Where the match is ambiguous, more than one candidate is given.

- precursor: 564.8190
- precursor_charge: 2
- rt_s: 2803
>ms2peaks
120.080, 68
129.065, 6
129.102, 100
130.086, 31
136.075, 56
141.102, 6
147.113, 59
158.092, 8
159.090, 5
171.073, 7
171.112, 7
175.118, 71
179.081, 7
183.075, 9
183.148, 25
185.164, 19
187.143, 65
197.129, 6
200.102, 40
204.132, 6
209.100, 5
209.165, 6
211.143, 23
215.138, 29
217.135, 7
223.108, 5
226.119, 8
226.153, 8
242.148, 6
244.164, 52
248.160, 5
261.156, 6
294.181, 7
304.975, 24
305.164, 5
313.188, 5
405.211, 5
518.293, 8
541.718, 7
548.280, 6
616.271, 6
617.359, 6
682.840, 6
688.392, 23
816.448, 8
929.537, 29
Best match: AQLQAVLTER
Certainty: high
Formula: C48H85N15O16
Error: -5.7 ppm
Share of listed intensity explained: 23%
Backbone bonds with an ion: 7 of 9
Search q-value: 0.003
Precursor neutral mass: 1127.623 Da
Residues the ladder does not order: A1-Q2, T8-E9
Assignments:
175.118 y1
200.102 b2
929.537 y8
688.392 y6
183.075 b2-NH3
816.448 y7
518.293 y4
158.092 y1-NH3
617.359 y5
405.211 y3
313.188 b3

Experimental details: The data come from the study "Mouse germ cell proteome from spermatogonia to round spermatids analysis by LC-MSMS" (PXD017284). Organism(s): Mus musculus. Lysis in urea/thiourea/SDS buffer, DTT reduction, IAM alkylation, trypsin digestion; high-pH reversed-phase fractionation into five fractions; Ultimate 3000 nanoLC with Q Exactive HF data-dependent MS/MS. Sample details: material: male germ cells; fraction: fraction 4. Proteins were digested with trypsin. Peptides were fragmented with HCD and the spectra were recorded on Q Exactive HF.